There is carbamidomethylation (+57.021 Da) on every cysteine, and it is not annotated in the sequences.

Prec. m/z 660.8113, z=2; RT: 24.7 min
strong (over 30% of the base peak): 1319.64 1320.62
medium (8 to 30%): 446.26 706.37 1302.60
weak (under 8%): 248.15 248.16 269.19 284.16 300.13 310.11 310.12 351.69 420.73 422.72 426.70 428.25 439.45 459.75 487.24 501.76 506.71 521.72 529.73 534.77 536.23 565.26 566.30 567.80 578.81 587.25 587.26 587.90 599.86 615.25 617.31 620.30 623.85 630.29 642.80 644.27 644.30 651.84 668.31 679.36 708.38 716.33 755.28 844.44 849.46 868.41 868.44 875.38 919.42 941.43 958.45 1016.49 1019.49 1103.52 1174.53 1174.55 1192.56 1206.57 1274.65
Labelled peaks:
y2 248.16
y4 446.26
y6 706.37
y8 958.45
y10 1206.57
b5 615.25
b7 875.38
b10 1174.53
y4-H2O 428.25
y8-NH3 941.43
a5 587.25
precursor 1320.62
Top candidate: NTFDHPYPTTK (good)
PTMs: none
Calculated monoisotopic mass: 1319.6146 Da
Error: -5.0 ppm
Intensity explained: 29%
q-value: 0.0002
Source protein: DDB1- and CUL4-associated factor 7 (DCAF7, P61962)
Location: 63-73
Observed mass: 1319.608 Da

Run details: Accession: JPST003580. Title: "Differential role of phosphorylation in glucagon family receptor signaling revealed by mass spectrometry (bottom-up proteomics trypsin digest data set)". Sample origin: Homo sapiens. Sample details: strain: FreeStyle 293-F; material: cells; treatment: vehicle (DMSO); time: 10 min. The proteins underwent trypsin digestion.